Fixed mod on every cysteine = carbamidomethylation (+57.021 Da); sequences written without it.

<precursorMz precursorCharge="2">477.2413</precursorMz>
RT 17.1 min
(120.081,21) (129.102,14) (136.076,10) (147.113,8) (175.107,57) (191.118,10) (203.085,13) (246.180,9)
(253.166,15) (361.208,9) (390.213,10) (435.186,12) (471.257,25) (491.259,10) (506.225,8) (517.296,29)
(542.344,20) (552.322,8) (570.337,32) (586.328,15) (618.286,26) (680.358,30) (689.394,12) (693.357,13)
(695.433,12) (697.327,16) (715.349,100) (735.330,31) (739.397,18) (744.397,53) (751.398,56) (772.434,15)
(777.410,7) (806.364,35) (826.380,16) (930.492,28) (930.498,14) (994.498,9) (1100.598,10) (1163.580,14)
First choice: AMAYGVDVK
Certainty: 99%
Modifications: none
Precursor mass error: -0.8 ppm
Explained intensity: 21%
Cleavages seen: 6 of 8
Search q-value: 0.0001
Species: Chlamydomonas reinhardtii
Neutral mass: 952.468 Da
Residues whose order the peaks leave open: A1-M2, G5-V6
Marked peaks: 129.102 (y1-H2O); 136.076 (imm. Y); 147.113 (y1); 203.085 (b2); 246.180 (y2); 361.208 (y3); 517.296 (y5); 680.358 (y6); 751.398 (y7)

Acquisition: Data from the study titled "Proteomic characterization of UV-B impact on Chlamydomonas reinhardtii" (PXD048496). The origin of the sample is Chlamydomonas reinhardtii. Sample details: material: cells, membrane-enriched pellet; treatment: control (UV-B blocked); time: 16 h; medium: High Salt Medium. Enzymatic digestion was performed using trypsin. Measurements were performed with Q Exactive HF as the instrument.